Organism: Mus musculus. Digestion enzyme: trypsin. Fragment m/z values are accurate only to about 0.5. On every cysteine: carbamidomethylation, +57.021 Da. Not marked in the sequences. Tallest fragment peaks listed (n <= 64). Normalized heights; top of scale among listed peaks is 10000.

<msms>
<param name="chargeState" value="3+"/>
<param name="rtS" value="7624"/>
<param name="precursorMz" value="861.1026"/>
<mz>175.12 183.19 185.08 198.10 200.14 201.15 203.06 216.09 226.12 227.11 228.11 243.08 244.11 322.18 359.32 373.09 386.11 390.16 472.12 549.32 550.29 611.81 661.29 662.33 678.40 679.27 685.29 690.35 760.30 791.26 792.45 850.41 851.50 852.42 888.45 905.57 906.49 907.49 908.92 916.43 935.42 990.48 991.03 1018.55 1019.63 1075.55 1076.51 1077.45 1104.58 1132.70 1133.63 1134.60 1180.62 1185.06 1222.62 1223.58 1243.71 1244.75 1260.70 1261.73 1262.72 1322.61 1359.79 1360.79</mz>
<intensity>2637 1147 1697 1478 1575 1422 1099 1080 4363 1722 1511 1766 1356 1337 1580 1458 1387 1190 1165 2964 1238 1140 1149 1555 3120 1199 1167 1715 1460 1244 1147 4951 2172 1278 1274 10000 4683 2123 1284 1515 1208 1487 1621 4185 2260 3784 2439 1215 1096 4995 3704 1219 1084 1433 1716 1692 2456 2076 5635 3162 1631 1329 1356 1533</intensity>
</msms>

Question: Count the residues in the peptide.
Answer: Number of residues: 21.

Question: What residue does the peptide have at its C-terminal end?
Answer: Arginine, R.

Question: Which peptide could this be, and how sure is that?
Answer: KMVTTECPQFVQNINIENLFR, 99%

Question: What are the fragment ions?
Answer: 905.57 -> y7, 1260.70 -> y10, 1132.70 -> y9, 850.41 -> b7, 906.49 -> y7 isotope, 1018.55 -> y8, 1075.55 -> b9, 1133.63 -> y9 isotope, 1261.73 -> y10 isotope, 678.40 -> y5, 549.32 -> y4, 175.12 -> y1, 1243.71 -> y10-NH3, 1076.51 -> b9 isotope, 1019.63 -> y8 isotope, 851.50 -> b7 isotope, 1244.75 -> y10-NH3 isotope, 1222.62 -> b10, 690.35 -> b6, 359.32 -> b3, 1359.79 -> y11, 322.18 -> y2, 888.45 -> y7-NH3, 550.29 -> y4 isotope, 679.27 -> y5 isotope, 661.29 -> b11++ or y5-NH3, 611.81 -> b10++

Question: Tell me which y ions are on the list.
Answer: y1, y2, y4, y5, y7, y8, y9, y10 and y11.

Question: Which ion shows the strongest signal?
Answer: The m/z 905.57 peak is y7, meaning the last 7 residues (NIENLFR), charge 1+.